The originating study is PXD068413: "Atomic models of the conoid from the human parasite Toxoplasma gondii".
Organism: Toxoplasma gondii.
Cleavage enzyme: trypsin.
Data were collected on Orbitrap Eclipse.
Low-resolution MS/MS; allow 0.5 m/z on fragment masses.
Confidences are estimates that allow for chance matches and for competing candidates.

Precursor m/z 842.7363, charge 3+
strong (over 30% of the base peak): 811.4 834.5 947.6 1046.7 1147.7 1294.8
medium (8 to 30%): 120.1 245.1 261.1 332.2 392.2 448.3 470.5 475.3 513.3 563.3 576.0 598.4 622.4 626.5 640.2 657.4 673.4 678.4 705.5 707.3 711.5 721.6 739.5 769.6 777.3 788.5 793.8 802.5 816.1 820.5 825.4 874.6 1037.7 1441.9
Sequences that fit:
1. M[Oxidation]LALFDLIDTNQDNTIDTEEAK (60%)
Peak assignments:
ion	m/z
imm(F)	120.1
b2	261.1
b3	332.2
b6	707.3
y14-18(2+) or y7-17	788.5
b7	820.5